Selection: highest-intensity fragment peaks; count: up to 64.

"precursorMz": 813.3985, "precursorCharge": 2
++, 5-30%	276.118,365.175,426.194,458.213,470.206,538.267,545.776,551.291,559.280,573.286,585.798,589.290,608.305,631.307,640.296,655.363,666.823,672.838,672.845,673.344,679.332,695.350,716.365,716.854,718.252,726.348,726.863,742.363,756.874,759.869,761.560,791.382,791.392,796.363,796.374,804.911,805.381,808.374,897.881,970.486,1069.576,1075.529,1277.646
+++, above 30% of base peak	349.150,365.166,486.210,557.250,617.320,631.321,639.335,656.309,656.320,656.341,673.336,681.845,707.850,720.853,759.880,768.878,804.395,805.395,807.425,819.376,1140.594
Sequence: NAYHAVYKQSVTSSA 0.99
Chemical formula: C71H108N20O24 | Calculated mass: 1624.7845 Da | Matched intensity: 56% | Backbone bonds with an ion: 11 of 14 | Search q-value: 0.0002 | Source protein: Nck-associated protein 1 (Nckap1, P28660) | Residues: 1114-1128 | Taxon: Mus musculus | Order taken from the database: N1-A2, S10-V11
Interpreted peaks:
mz,ion
276.12,TSS internal
349.15,b3
365.17,y4
458.21,a4
486.21,b4
538.27,b9 2+
557.25,b5
631.32,b11 2+
639.34,y12 2+
656.32,b6
672.84,b12-H2O 2+
673.34,b12-NH3 2+
673.34,b12-H2O 2+ 13C
679.33,y7
681.85,b12 2+
716.37,b13-H2O 2+
716.85,b13-NH3 2+
720.85,y13 2+
759.87,b14-H2O 2+
768.88,b14 2+
791.38,a7
804.40,p-H2O 2+
807.43,y8
819.38,b7
970.49,y9
1075.53,b9
1140.59,y11
1277.65,y12

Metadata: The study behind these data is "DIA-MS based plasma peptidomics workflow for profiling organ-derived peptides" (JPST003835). In terms of species, the sample is from Mus musculus. Recorded for this sample: material: kidney; extract: endogenous peptide extract. Peptides analyzed as is, no protease digest. Acquisition instrument: timsTOF HT.